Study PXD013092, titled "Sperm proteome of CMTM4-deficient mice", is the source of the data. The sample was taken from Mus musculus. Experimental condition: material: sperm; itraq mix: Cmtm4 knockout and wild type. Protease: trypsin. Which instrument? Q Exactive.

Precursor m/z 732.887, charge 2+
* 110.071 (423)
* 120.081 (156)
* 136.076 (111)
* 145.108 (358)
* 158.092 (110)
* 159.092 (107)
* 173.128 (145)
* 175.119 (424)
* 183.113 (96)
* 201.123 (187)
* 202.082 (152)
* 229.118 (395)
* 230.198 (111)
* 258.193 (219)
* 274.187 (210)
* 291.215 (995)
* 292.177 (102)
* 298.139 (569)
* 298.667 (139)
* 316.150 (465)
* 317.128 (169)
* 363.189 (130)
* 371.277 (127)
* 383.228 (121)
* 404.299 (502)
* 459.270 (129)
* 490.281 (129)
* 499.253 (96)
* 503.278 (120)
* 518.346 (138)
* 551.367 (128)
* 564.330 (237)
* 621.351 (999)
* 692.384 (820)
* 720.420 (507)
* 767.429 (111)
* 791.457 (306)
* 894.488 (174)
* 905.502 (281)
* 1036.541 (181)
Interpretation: IDSLMNAVGC[Carbamidomethyl]LK[iTRAQ4plex]
Confidence: near certain
Other candidates: n/a
Molecular formula: C59[13C]3H109N16[15N]O19S2
Intensity explained: 58%
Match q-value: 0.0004
Measured neutral mass: 1463.759 Da
Residues the ladder does not order: I1-D2
What each peak is: 291.22 y(1) | 404.30 y(2) | 564.33 y(3) | 621.35 y(4) | 720.42 y(5) | 791.46 y(6) | 905.50 y(7) | 1036.54 y(8) | 229.12 b(2) | 316.15 b(3) | 274.19 y(1)-NH3 | 298.14 b(3)-H2O | 201.12 a(2) | 317.13 internal MNA | 145.11 whole tag